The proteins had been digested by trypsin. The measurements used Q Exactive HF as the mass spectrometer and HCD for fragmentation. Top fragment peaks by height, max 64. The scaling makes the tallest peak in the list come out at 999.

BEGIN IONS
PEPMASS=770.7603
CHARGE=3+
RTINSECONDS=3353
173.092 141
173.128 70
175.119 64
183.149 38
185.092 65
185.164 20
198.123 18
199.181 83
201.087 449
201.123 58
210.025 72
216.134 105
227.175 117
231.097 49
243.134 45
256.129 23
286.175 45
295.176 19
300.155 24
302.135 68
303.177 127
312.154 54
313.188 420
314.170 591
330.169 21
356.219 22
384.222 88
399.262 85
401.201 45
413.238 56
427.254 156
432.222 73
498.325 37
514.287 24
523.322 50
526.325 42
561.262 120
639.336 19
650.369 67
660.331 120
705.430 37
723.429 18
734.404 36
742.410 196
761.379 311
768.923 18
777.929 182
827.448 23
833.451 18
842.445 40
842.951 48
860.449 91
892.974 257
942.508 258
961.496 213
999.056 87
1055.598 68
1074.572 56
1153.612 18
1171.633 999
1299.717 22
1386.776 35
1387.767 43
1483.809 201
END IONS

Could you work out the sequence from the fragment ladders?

With m/z 770.7603 and charge 3+, the precursor has a neutral mass of 2309.259 Da.

Reading from the C-terminal end, the y series starts at water plus a proton (19.018):
y1 175.119: +156.101 = R
y2 303.177: +128.058 = Q
y3 432.222: +129.045 = E
y4 561.262: +129.040 = E
y5 660.331: +99.069 = V
y6 761.379: +101.048 = T
y7 860.449: +99.070 = V
y8 961.496: +101.047 = T
y9 1074.572: +113.076 = L/I
y10 1171.633: +97.061 = P
y11 1299.717: +128.084 = K
y13 1483.809: +184.092 = a mass that would fit P + S
The gap from the last y ion to the whole peptide (MH+) is 826.46, which corresponds to residues left unassigned

b series, read from the N-terminus, beginning at a proton (1.007):
b2 201.087: +200.080 = a mass that would fit A + E
b3 314.170: +113.083 = L/I
b4 427.254: +113.084 = L/I
b5 526.325: +99.071 = V
b 827.448: +301.123 = a mass that would fit D + W

Putting the steps together: <gap 200.080>LLV<gap 301.123><gap 184.092>KPLTVTVEEQR. This is not a full sequence. L is written for L/I.

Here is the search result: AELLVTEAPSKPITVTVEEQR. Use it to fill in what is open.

200.080 = AE (calculated 200.080)
301.123 = TEA (calculated 301.127)
184.092 = PS (calculated 184.085)
Its calculated mass is 2309.248 Da, and the precursor gives 2309.259.

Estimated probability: 0.99
Fragment assignments: a2 at 173.09, int(VT-CO) at 173.13, y1 at 175.12, int(PS) at 185.09, int(SK-H2O) at 198.12, int(LL-CO) at 199.18, b2 at 201.09, int(VT) at 201.12, int(SK) at 216.13, int(LL) at 227.18, int(TE) at 231.10, int(EL) at 243.13, int(APS) at 256.13, a3 at 286.18, int(PSK-H2O) at 295.18, int(TEA) at 302.14, y2 at 303.18, int(VTE-H2O) at 312.15, int(PSK) at 313.19, b3 at 314.17, int(VTE) at 330.17, int(ELL) at 356.22, int(APSK) at 384.22, a4 at 399.26, int(VTEA) at 401.20, b4 at 427.25, y3 at 432.22, a5 at 498.33, int(PSKPI) at 523.32, b5 at 526.33, y4 at 561.26, y11++ at 650.37, y5 at 660.33, y13++ at 742.41, y6 at 761.38, y14-H2O++ at 768.92, y14++ at 777.93, b8 at 827.45, y15-H2O++ at 833.45, y15++ at 842.45, y15++ M+1 at 842.95, y7 at 860.45, y16++ at 892.97, y17++ at 942.51, y8 at 961.50, y18++ at 999.06, y19++ at 1055.60, y9 at 1074.57, y10-H2O at 1153.61, y10 at 1171.63, y11 at 1299.72, y12 at 1386.78, y13 at 1483.81